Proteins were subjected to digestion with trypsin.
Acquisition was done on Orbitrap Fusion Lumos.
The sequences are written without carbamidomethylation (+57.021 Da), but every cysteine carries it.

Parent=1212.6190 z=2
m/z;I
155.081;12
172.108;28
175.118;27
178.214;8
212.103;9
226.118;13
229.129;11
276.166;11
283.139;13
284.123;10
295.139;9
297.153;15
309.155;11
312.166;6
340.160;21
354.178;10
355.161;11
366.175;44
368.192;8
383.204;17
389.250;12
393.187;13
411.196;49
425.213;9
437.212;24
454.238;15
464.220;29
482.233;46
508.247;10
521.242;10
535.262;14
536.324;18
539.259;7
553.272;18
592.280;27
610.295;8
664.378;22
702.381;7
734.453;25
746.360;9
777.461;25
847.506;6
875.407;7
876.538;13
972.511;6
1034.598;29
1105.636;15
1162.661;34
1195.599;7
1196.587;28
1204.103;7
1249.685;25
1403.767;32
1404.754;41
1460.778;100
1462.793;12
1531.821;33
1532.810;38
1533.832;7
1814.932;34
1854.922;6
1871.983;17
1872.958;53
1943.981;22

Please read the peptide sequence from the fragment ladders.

Precursor record: m/z 1212.6190 | charge 2+ | neutral mass 2423.223 Da.

y ions in order from the C-terminus, measured from water plus a proton (19.018):
y1 175.118: +156.100 = R
y2 276.166: +101.048 = T
y3 389.250: +113.084 = L/I
y4 536.324: +147.074 = F
y5 664.378: +128.054 = Q
y6 777.461: +113.083 = L/I
y7 876.538: +99.077 = V
y9 1034.598: +158.060 = a gap that fits A + S, or G + T (order open)
y10 1105.636: +71.038 = A
y11 1162.661: +57.025 = G
y12 1249.685: +87.024 = S
y14 1403.767: +154.082 = a gap that fits G + P (order open)
y15 1460.778: +57.011 = G
y16 1531.821: +71.043 = A
y? 1814.932: +283.111 = residues not identified by this step
From the last y ion to the intact peptide (MH+): 609.30 = residues not identified by this step

With a proton (1.007) as the starting point, the b ladder from the N-terminus reads:
b? 283.139: +282.132 = residues not identified by this step
b? 340.160: +57.021 = G
b? 411.196: +71.036 = A
b? 482.233: +71.037 = A
b? 553.272: +71.039 = A
b? 610.295: +57.023 = G

Combined: (282.132 Da)GAAAG(283.111 Da)AG(154.082 Da)SGA(158.060 Da)VLQFLTR. These steps give only the mass of each gap. Mass does not tell L from I, so L stands for either.

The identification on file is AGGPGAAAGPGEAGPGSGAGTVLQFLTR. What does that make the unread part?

Gap 282.132 -> AGGP (282.133)
Gap 283.111 -> PGE (283.117)
Gap 154.082 -> PG (154.074)
Gap 158.060 -> GT (158.069)
The whole peptide comes to 2423.219 Da, against 2423.223 measured.

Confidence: high
Fragment assignments: y1 (175.118), y2 (276.166), y3 (389.250), y4 (536.324), y5 (664.378), y6 (777.461), y7 (876.538), y9 (1034.598), y10 (1105.636), y11 (1162.661), y12 (1249.685), y14 (1403.767), y14²⁺ (702.381), y15 (1460.778), y16 (1531.821), y19 (1814.932), y20 (1871.983), b4 (283.139), b5 (340.160), b6 (411.196), b7 (482.233), b8 (553.272), b9 (610.295), y20-NH3 (1854.922), b6-H2O (393.187), b7-H2O (464.220), b8-H2O (535.262), b9-H2O (592.280), b11-H2O (746.360), b12-H2O (875.407), a5 (312.166), a6 (383.204), a7 (454.238), prec-NH3²⁺ (1204.103), int GP (155.081), int GGP (212.103), int PGA (226.118), int PGE (284.123), int PGAA (297.153), int PGEA (355.161), int PGAAA (368.192), int PGAAAG (425.213)